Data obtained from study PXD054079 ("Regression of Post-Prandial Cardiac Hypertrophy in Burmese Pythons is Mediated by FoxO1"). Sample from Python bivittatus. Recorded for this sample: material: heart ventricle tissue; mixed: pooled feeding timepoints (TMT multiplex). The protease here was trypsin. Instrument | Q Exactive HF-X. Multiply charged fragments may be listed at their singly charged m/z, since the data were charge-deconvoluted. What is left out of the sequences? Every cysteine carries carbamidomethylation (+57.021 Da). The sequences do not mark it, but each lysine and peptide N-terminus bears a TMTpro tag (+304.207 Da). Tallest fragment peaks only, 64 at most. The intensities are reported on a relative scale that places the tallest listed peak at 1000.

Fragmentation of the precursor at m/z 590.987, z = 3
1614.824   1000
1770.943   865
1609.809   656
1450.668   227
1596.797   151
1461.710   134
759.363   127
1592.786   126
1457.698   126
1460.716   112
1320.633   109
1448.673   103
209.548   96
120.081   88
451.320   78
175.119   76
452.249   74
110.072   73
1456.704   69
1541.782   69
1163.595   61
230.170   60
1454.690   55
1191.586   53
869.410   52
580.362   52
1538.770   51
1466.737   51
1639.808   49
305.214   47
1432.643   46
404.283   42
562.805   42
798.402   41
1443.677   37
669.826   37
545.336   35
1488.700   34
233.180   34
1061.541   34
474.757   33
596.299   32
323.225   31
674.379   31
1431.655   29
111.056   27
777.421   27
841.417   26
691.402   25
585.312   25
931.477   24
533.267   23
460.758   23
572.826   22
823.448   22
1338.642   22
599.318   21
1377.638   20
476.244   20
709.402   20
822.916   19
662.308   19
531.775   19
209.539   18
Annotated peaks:
451.320 → y1
580.362 → y2
709.402 → y3
823.448 → y4
691.402 → b3
474.757 → b5++
531.775 → b6++
1191.586 → b7
596.299 → b7++
1320.633 → b8
545.336 → b2-NH3
674.379 → b3-NH3
931.477 → b5-NH3
1163.595 → a7
585.312 → prec-NH3+++
1770.943 → prec
305.214 → whole tag
Best candidate: TREQENEEK (90%)
PTMs: only the fixed ones
Molecular formula: C61[13C]14H125N17[15N]4O27
Theoretical neutral mass: 1769.9405 Da
Intensity explained: 26%
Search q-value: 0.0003
Protein's organism: Python bivittatus
Precursor neutral mass: 1769.939 Da